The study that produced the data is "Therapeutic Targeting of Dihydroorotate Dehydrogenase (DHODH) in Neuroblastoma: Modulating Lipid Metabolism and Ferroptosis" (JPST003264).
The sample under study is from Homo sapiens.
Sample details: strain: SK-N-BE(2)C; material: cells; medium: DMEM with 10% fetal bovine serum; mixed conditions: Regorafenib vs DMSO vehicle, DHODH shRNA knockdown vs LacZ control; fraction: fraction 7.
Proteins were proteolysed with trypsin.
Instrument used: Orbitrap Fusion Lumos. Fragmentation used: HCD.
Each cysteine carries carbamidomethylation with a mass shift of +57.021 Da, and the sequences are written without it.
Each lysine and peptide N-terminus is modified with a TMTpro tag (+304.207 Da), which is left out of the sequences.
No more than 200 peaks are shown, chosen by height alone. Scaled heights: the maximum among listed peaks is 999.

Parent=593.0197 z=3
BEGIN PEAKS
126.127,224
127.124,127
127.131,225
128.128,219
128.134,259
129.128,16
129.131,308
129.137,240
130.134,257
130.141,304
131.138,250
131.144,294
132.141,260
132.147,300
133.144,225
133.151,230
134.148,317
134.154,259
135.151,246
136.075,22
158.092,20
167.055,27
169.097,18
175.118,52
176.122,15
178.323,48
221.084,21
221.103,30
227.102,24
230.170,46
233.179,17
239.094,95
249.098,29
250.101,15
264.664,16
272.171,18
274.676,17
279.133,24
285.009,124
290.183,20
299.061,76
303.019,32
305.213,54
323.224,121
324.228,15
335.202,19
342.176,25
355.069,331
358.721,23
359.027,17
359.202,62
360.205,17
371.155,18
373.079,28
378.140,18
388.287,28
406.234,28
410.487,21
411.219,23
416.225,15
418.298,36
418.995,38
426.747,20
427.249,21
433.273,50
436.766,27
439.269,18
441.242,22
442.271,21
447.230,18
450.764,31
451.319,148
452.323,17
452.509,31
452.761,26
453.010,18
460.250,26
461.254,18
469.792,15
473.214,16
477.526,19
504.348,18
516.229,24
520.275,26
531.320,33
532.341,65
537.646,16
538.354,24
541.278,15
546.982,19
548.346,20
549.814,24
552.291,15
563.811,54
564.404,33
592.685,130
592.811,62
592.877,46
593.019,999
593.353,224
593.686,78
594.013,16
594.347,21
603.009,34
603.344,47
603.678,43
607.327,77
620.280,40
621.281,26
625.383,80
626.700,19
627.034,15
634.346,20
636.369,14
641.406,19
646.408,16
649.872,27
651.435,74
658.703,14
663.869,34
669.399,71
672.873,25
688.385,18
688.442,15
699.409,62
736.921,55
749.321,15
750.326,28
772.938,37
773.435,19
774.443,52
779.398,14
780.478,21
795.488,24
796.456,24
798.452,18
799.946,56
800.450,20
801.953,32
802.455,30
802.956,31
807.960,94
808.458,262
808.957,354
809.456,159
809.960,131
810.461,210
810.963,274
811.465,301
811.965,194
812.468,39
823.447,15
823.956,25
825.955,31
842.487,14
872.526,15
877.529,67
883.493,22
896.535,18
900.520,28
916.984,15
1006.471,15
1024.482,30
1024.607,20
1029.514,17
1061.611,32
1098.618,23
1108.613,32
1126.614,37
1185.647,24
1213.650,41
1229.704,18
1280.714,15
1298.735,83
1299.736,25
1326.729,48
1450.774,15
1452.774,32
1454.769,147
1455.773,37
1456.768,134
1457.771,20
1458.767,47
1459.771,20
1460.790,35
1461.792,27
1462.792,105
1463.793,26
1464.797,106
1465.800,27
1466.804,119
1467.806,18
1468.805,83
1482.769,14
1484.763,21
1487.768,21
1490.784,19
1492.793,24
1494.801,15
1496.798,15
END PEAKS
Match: SRPAPSPESIK [99%]
Chemical formula: C66[13C]14H135N17[15N]4O23
Theoretical neutral mass: 1776.0391 Da
Precursor mass error: -1.0 ppm
Bonds covered: 7 of 10
Protein: ATP-dependent RNA helicase DDX54 (DDX54, Q8TDD1)
Organism: Homo sapiens
Neutral mass: 1776.037 Da
Marked peaks: [(126.127, "reporter ion"), (127.124, "reporter ion"), (127.131, "reporter ion"), (128.128, "reporter ion"), (128.134, "reporter ion"), (129.128, "reporter ion"), (129.131, "reporter ion"), (129.137, "reporter ion"), (130.134, "reporter ion"), (130.141, "reporter ion"), (131.138, "reporter ion"), (131.144, "reporter ion"), (132.141, "reporter ion"), (132.147, "reporter ion"), (133.144, "reporter ion"), (133.151, "reporter ion"), (134.148, "reporter ion"), (134.154, "reporter ion"), (135.151, "reporter ion"), (274.676, "b2^2"), (305.213, "cleaved tag"), (358.721, "b4^2"), (439.269, "y5^2"), (450.764, "b6^2"), (451.319, "y1"), (452.323, "y1 isotope"), (548.346, "b2"), (563.811, "b8^2"), (564.404, "y2"), (593.019, "precursor^3"), (593.353, "precursor^3 isotope"), (593.686, "precursor^3 2nd isotope"), (607.327, "b9^2"), (651.435, "y3"), (663.869, "b10^2"), (699.409, "b4-NH3"), (780.478, "y4"), (796.456, "b5-NH3"), (872.526, "a6"), (877.529, "y5"), (883.493, "b6-NH3"), (900.520, "b6"), (1061.611, "y7"), (1098.618, "a8"), (1108.613, "b8-H2O"), (1126.614, "b8"), (1185.647, "a9"), (1213.650, "b9"), (1229.704, "y9"), (1298.735, "a10"), (1299.736, "a10 isotope"), (1326.729, "b10")]